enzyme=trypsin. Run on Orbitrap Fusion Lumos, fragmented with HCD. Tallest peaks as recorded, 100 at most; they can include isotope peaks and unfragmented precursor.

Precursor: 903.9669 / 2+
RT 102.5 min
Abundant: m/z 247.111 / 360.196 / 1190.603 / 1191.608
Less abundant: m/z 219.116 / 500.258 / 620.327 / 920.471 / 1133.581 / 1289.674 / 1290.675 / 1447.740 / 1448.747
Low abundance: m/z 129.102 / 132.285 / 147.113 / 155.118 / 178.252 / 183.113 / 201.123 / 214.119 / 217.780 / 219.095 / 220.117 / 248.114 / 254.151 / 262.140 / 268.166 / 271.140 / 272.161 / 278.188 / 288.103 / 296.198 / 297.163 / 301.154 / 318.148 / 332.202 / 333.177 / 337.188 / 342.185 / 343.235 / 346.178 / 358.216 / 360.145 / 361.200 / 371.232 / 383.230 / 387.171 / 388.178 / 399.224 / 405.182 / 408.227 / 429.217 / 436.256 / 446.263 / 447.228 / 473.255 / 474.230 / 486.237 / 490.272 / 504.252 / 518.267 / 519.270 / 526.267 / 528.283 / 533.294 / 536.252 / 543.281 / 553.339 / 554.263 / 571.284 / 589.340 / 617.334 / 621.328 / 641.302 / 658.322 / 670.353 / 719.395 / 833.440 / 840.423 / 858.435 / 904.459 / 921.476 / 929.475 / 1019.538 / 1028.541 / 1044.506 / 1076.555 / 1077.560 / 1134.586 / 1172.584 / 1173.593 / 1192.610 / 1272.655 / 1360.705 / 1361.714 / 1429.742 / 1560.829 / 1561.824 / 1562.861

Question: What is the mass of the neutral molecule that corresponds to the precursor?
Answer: Neutral mass = 2 × (m/z − 1.00728) = 1805.919 Da.

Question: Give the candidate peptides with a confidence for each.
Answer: M(+15.99)VLSAVGGGVSNVSSLADK, firm

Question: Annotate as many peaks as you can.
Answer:
m/z 129.102: y1-H2O
m/z 147.113: y1
m/z 183.113: b2-CH4SO
m/z 201.123: int. LS
m/z 214.119: int. NV
m/z 219.116: a2
m/z 220.117: a2 13C
m/z 247.111: b2
m/z 248.114: b2 13C
m/z 254.151: int. LSA-H2O
m/z 262.140: y2
m/z 271.140: int. VGGG
m/z 272.161: int. LSA
m/z 296.198: b3-CH4SO
m/z 301.154: int. VSN
m/z 332.202: a3
m/z 333.177: y3
m/z 342.185: b3-H2O
m/z 360.196: b3
m/z 361.200: b3 13C
m/z 371.232: int. VLSA
m/z 383.230: b4-CH4SO
m/z 429.217: b4-H2O
m/z 446.263: y4
m/z 447.228: b4
m/z 490.272: a5
m/z 500.258: b5-H2O
m/z 518.267: b5
m/z 519.270: b5 13C
m/z 533.294: y5
m/z 553.339: b6-CH4SO
m/z 589.340: a6
m/z 617.334: b6
m/z 620.327: y6
m/z 621.328: y6 13C
m/z 719.395: y7
m/z 833.440: y8
m/z 920.471: y9
m/z 921.476: y9 13C
m/z 1019.538: y10
m/z 1076.555: y11
m/z 1077.560: y11 13C
m/z 1133.581: y12
m/z 1134.586: y12 13C
m/z 1172.584: y13-H2O
m/z 1190.603: y13
m/z 1191.608: y13 13C
m/z 1192.610: y13 13C2
m/z 1272.655: y14-NH3
m/z 1289.674: y14
m/z 1290.675: y14 13C
m/z 1360.705: y15
m/z 1361.714: y15 13C
m/z 1429.742: y16-H2O
m/z 1447.740: y16
m/z 1448.747: y16 13C
m/z 1560.829: y17
m/z 1561.824: y17 13C

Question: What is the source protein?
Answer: Cytochrome b-c1 complex subunit 1, mitochondrial (ucr-1, P98080), residues 219 to 237.

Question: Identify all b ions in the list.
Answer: b2, b3, b4, b5 and b6.